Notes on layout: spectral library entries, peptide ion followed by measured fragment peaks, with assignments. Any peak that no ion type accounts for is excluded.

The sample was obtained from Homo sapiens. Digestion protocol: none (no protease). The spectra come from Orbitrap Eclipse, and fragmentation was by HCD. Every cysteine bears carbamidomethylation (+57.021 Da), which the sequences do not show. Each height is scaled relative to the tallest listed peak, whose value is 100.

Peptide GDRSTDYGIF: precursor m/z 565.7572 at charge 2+
120.080   28 <F immonium>
136.075   11 <Y immonium>
143.117   5 <internal GI-CO>
166.086   39 <y1>
171.112   2 <internal GI>
279.171   4 <y2>
329.157   3 <b3>
417.674   2 <b8-H2O²⁺>
426.679   5 <b8²⁺>
460.218   2 <internal DRST>
483.223   3 <b9²⁺>
614.253   2 <b6-H2O>
615.239   1 <b6-NH3>
632.262   24 <b6>
795.325   9 <b7>
802.368   4 <y7>
824.351   10 <a8>
834.344   2 <b8-H2O>
835.336   1 <b8-NH3>
852.345   100 <b8>
937.433   27 <a9>
965.427   40 <b9>
P(correct): 0.99

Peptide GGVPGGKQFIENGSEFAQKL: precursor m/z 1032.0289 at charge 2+
120.079   16 <F immonium>
186.122   19 <a3>
212.103   15 <internal PGG>
260.196   49 <y2>
340.197   69 <internal PGGK>
347.172   9 <internal FAQ>
370.242   10 <y3-H2O>
371.227   18 <y3-NH3>
459.291   15 <y4>
468.253   19 <internal PGGKQ>
681.364   9 <b8>
828.429   11 <b9>
879.456   10 <y8>
925.474   100 <y17²⁺>
941.503   11 <b10>
993.512   22 <y9>
1070.554   9 <b11>
1122.544   28 <y10>
1235.621   10 <y11>
1382.687   23 <y12>
1457.689   9 <b15>
1510.750   14 <y13>
1675.802   12 <b17>
P(correct): 0.99

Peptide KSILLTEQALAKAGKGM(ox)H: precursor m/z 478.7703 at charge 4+
156.075   56 <y1>
329.221   22 <b3>
372.693   23 <y7²⁺>
408.212   55 <y8²⁺>
442.302   99 <b4>
453.243   36 <y13³⁺>
464.756   50 <y9²⁺>
474.508   35 <precursor-NH3⁴⁺>
500.275   100 <y10²⁺>
545.255   28 <y5>
552.287   50 <y6-CH4SO>
555.378   89 <b5>
555.792   51 <y11-NH3²⁺>
564.302   65 <y11²⁺>
616.290   68 <y6>
619.819   26 <y12-H2O²⁺>
628.823   26 <y12²⁺>
656.422   34 <b6>
679.355   46 <y13²⁺>
815.422   34 <y8>
P(correct): 0.99